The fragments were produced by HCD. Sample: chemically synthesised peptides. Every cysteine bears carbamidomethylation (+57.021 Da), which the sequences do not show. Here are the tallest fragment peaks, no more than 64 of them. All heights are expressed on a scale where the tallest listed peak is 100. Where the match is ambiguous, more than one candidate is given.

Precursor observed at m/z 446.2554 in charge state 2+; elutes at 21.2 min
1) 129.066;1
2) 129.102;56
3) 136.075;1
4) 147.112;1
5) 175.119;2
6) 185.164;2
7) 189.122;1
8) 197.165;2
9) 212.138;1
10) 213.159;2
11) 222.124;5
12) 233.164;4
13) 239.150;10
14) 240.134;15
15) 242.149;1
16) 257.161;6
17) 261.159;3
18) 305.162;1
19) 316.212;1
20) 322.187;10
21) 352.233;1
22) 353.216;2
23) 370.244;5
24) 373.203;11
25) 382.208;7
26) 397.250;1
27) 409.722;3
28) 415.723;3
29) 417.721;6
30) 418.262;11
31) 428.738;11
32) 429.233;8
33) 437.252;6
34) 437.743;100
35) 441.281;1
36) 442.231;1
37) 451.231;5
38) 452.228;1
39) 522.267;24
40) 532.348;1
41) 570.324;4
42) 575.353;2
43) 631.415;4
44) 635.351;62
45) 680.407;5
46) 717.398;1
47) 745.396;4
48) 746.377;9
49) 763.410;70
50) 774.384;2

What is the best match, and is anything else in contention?
1. KQLAEFR (confidence 0.99)

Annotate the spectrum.
y1+ (175.119), b4-H2O++ (212.138), b2-H2O+ (239.150), b2-NH3+ (240.134), int(QL) (242.149), b2+ (257.161), y2-NH3+ (305.162), y2+ (322.187), b3-H2O+ (352.233), b3-NH3+ (353.216), b3+ (370.244), y6-H2O++ (373.203), y6++ (382.208), prec-H2O++ (437.252), prec-NH3++ (437.743), b4+ (441.281), int(QLAE) (442.231), y3+ (451.231), y4+ (522.267), b5+ (570.324), y5+ (635.351), b6+ (717.398), y6-H2O+ (745.396), y6-NH3+ (746.377), y6+ (763.410)

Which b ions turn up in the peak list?
b2, b3, b4, b5 and b6.

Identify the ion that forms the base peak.
The ion prec-NH3++ gives the peak at m/z 437.743; it corresponds to the whole peptide after loss of ammonia.

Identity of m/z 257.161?
You are looking at b2+ at m/z 257.161, which corresponds to the first 2 residues (KQ), charge 1+.

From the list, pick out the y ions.
y1, y2, y3, y4, y5 and y6.